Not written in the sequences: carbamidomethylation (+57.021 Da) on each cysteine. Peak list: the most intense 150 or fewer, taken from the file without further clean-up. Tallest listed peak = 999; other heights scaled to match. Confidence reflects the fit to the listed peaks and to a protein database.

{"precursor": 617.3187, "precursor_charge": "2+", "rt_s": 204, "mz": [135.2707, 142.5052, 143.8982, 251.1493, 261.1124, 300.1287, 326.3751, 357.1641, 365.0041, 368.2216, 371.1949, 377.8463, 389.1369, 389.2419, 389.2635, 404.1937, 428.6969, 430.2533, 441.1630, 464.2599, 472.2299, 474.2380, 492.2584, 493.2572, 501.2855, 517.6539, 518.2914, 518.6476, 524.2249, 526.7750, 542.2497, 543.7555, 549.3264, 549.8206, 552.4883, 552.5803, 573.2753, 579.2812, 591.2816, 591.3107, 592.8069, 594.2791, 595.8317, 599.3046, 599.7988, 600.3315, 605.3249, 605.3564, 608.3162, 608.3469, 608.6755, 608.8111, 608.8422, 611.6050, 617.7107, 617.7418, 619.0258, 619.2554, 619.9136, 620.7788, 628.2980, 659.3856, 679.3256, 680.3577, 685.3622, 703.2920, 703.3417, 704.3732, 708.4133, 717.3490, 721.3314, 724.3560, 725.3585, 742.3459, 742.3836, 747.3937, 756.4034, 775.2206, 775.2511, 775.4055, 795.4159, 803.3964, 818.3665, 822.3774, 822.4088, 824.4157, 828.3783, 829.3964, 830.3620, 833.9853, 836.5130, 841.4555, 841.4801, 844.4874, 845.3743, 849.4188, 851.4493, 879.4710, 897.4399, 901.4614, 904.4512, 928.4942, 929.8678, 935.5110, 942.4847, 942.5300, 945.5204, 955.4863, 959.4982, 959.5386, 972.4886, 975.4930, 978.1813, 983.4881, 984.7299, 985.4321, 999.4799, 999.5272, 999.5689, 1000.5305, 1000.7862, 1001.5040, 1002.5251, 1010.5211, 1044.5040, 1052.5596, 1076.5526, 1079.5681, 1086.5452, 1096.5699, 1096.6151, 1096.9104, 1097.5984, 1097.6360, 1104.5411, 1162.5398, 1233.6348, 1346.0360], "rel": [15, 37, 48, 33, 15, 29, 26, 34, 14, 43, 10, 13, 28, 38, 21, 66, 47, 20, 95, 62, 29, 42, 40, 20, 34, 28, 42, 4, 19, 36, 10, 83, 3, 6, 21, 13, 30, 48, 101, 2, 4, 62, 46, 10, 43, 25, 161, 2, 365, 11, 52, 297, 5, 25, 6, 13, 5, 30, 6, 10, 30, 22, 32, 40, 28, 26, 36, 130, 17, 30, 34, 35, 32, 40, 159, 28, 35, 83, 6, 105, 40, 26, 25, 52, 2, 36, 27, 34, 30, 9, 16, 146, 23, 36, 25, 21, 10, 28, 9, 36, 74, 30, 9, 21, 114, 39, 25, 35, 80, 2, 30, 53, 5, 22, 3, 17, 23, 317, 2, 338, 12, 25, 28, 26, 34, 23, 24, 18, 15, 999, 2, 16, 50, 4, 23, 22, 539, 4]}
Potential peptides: {"HPGTVHSELTR": "99%"}
Formula: C52H84N18O17; Share of listed intensity explained: 48%; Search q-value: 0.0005; Precursor neutral mass: 1232.623 Da
Interpreted peaks:
y4	518.29
y5 +S	605.32
y6 +H	742.38
y7 +V	841.46
y8 +T	942.48
y9 +G	999.53
y10 +P	1096.57
b5	492.26
b8 +HSE	845.37
y7-NH3	824.42
y10-NH3	1079.57
b5-H2O	474.24
a5	464.26
precursor-H2O^2+	608.32
precursor	1233.63
b5 iso1	493.26
y9 iso1	1000.53

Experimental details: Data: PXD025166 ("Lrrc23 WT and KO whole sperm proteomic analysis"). Species sampled: Mus musculus. Sample conditions: material: sperm; genotype: wild type; extract: urea lysate, trypsin digest. Enzyme used for proteolysis: trypsin. Mass spectrometer: timsTOF Pro.